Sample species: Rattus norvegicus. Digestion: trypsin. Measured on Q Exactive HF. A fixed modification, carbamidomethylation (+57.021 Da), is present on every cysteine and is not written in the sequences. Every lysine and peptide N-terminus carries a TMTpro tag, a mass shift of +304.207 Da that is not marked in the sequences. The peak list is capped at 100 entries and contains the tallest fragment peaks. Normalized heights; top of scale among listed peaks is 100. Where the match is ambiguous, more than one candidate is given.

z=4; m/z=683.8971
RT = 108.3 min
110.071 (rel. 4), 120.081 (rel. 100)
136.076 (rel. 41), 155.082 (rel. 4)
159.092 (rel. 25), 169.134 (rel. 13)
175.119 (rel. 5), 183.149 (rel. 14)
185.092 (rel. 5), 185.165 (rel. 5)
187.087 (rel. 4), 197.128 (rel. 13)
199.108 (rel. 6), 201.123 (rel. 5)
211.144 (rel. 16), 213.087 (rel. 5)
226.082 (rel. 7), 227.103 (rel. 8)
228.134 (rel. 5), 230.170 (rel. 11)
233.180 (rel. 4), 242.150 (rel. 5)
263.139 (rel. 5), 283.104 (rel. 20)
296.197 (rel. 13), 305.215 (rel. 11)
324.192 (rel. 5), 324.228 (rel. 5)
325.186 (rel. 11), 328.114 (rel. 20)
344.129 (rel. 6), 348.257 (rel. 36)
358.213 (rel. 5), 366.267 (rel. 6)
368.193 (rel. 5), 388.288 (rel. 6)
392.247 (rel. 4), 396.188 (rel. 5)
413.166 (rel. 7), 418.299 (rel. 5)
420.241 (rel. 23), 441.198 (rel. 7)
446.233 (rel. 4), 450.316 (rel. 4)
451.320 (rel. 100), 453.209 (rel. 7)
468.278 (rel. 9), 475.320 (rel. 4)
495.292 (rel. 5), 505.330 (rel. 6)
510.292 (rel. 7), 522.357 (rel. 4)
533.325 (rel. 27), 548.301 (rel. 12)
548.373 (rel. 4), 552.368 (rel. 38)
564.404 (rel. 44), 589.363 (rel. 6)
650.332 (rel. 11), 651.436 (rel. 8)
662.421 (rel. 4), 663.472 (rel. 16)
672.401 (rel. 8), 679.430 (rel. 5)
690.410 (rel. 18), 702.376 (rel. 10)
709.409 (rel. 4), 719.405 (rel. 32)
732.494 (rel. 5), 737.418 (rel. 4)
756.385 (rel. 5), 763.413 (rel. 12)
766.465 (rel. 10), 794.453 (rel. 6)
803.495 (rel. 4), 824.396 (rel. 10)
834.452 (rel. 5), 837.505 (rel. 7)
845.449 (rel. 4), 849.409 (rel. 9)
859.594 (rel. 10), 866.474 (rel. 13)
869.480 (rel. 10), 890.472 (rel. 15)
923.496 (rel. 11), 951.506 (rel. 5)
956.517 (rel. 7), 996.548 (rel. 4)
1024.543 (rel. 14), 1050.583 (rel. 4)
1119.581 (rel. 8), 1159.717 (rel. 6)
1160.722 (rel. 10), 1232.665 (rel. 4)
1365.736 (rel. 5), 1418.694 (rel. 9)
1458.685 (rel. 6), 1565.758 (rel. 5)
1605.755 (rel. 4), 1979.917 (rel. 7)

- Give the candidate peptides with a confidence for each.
  GLNTIPLFVQLLYSPIENIQR
Assignment confidence: almost certain, 98%

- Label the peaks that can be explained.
  120.081 [Imm-F]; 136.076 [Imm-Y]; 175.119 [y1]; 305.215 [intact tag]; 475.320 [b2]; 589.363 [b3]; 662.421 [a4]; 672.401 [b4-H2O]; 690.410 [b4]; 803.495 [b5]; 869.480 [y7]; 956.517 [y8]; 1119.581 [y9]; 1232.665 [y10]